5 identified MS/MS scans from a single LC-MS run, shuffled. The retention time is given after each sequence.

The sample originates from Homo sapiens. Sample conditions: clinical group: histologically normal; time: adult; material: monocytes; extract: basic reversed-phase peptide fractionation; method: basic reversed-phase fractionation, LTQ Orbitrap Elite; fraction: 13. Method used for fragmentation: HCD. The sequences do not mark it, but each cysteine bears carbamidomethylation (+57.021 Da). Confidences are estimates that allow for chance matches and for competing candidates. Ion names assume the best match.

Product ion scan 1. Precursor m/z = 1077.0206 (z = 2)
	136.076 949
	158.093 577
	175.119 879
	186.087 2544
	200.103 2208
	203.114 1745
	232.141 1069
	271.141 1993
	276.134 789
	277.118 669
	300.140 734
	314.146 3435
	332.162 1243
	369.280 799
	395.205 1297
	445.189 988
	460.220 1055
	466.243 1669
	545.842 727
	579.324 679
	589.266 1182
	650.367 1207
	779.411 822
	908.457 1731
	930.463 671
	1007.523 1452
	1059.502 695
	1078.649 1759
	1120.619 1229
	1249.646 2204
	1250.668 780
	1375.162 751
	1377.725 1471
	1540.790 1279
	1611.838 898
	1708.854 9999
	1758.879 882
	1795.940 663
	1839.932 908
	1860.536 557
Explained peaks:
136.076 → immonium Y
158.093 → a2
175.119 → y1
186.087 → b2
200.103 → int AQ
232.141 → y2
300.140 → int MPA
314.146 → b3
332.162 → int PAY
395.205 → y3
445.189 → b4
460.220 → int PAYQ
466.243 → y4
579.324 → y5
589.266 → int PAYQE
650.367 → y6
779.411 → y7
908.457 → y8
1007.523 → y9
1120.619 → y10
1249.646 → y11
1377.725 → y12
1540.790 → y13
1708.854 → y15
Putative IDs:
1) [Carbamyl]-AAQMPAYQELVEEAIAYGR: 0.99
tR = 79.9 min

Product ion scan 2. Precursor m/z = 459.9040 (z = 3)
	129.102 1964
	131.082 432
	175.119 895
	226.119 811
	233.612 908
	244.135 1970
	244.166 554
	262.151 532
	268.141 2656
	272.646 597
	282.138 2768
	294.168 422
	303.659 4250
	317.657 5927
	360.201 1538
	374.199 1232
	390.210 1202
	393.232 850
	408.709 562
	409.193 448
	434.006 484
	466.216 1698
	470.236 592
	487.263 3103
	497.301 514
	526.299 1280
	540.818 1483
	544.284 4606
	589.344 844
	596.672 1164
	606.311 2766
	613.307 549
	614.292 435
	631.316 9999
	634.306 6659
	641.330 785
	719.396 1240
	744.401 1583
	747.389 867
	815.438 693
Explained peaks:
175.119 → y1
226.119 → int PQ
233.612 → b4(2+)
244.135 → y4(2+)
262.151 → y2
272.646 → y5(2+)
282.138 → b5(2+)
294.168 → b2
317.657 → b6(2+)
374.199 → b7(2+)
390.210 → y3
408.709 → b8-H2O(2+)
409.193 → b3
466.216 → b4
470.236 → y4-NH3
487.263 → y4
544.284 → y5
606.311 → a6
613.307 → y6-H2O
614.292 → y6-NH3
631.316 → y6
634.306 → b6
719.396 → a7
744.401 → y7
747.389 → b7
815.438 → y8
Putative IDs:
1) HRDGPALSGPQSR: 0.99
tR = 11.4 min

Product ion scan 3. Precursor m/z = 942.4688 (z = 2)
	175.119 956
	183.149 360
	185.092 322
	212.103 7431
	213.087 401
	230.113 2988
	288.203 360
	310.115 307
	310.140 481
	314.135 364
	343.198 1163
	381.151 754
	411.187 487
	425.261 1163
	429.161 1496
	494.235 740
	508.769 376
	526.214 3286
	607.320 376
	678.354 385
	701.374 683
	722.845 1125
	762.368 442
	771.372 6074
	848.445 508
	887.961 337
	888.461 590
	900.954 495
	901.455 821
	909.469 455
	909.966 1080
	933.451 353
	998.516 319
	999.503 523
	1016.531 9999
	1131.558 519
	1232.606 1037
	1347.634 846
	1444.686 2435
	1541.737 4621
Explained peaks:
175.119 → y1
185.092 → int PD-CO
212.103 → b2-H2O
213.087 → int PD
230.113 → b2
288.203 → y2
310.140 → int PPD
314.135 → int PDT
343.198 → b3
411.187 → int PPDT
425.261 → y3
429.161 → int PDTD
508.769 → y8(2+)
526.214 → int PPDTD
701.374 → y5
722.845 → y12(2+)
762.368 → y13-H2O(2+)
771.372 → y13(2+)
848.445 → y6
998.516 → y8-H2O
999.503 → y8-NH3
1016.531 → y8
1131.558 → y9
1232.606 → y10
1347.634 → y11
1444.686 → y12
1541.737 → y13
Putative IDs:
1) [Carbamyl]-SVLPPDTDPAFFEHLR: 0.99
tR = 63.1 min

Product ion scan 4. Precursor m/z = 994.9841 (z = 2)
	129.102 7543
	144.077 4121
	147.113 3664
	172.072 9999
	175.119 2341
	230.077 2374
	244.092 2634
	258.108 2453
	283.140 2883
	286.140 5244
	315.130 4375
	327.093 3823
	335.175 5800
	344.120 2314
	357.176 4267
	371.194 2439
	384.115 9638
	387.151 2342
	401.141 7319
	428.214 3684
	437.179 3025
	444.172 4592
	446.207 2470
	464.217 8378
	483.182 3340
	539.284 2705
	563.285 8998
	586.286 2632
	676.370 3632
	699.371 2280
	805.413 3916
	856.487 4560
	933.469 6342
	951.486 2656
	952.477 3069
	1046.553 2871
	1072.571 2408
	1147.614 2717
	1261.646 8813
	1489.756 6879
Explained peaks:
129.102 → y1-H2O
144.077 → a1
147.113 → y1
172.072 → b1
230.077 → int GDG
258.108 → int QE
286.140 → int VEG
327.093 → b3-NH3
335.175 → y3
344.120 → b3
371.194 → int LQE
384.115 → b4-NH3
387.151 → int DGVD
401.141 → b4
446.207 → y4-H2O
464.217 → y4
483.182 → b5-NH3
563.285 → y5
676.370 → y6
805.413 → y7
933.469 → y8
1046.553 → y9
1261.646 → y11
1489.756 → y13
Putative IDs:
1) [Carbamyl]-QGDGVDINTLQEIVEGMK: 0.99
tR = 77.9 min

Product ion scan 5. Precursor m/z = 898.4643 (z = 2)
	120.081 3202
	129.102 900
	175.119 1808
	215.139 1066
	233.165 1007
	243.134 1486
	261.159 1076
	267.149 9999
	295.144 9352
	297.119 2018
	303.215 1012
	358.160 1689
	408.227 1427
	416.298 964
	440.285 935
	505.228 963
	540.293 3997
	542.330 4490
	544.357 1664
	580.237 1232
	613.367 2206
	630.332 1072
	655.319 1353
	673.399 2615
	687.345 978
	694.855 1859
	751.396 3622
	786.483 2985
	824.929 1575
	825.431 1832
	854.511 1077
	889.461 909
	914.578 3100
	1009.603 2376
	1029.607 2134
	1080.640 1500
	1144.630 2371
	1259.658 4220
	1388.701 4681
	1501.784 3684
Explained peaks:
120.081 → immonium F
129.102 → y1-H2O
215.139 → int LE-CO
233.165 → int FL-CO
243.134 → int LE
261.159 → int FL
267.149 → a2
295.144 → b2
303.215 → y2
358.160 → int LED
408.227 → b3
416.298 → y3
505.228 → int FLED
544.357 → y4
630.332 → y10(2+)
673.399 → y5
694.855 → y11(2+)
751.396 → y12(2+)
786.483 → y6
824.929 → y13(2+)
825.431 → y13(2+) M+1
889.461 → prec-H2O(2+)
914.578 → y7
1029.607 → y8
1144.630 → y9
1259.658 → y10
1388.701 → y11
1501.784 → y12
Putative IDs:
1) FFLEDDDKLEQIRK: 0.99
tR = 41.2 min